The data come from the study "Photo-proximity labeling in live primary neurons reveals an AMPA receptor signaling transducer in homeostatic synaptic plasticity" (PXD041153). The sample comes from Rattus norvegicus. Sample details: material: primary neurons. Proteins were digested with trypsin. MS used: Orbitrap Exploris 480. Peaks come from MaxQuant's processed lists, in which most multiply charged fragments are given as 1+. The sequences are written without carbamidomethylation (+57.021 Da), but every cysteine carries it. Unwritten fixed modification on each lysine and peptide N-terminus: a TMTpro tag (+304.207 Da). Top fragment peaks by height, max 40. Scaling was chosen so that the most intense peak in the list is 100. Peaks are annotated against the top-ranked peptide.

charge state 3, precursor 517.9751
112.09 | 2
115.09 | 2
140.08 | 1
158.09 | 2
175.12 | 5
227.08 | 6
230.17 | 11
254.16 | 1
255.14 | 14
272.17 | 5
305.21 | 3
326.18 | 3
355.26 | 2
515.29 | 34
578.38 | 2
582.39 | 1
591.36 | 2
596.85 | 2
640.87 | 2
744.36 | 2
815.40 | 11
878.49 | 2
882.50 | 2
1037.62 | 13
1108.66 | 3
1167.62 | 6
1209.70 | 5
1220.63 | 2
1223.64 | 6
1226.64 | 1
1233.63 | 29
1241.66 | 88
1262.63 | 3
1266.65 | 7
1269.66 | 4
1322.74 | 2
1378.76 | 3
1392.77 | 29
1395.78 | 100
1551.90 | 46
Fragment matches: y1 +R 175.12 | y2 +P 272.17 | y5 +ATA 515.29 | y8 +GGD 744.36 | y9 +A 815.40 | b5 1037.62 | b6 +A 1108.66 | b7 +T 1209.70 | b8^2 +A 640.87 | y1-NH3 158.09 | y2-H2O 254.16 | y2-NH3 255.14 | y3-NH3 326.18 | precursor 1551.90 | R-NH3 immonium 112.09 | whole tag 305.21
Ranking:
* KAGGDATAPR - 99%
PTMs: only the fixed ones | Monoisotopic mass: 1550.9026 Da | Error: +0.6 ppm | Matched intensity: 33% | Bond coverage: 7 of 9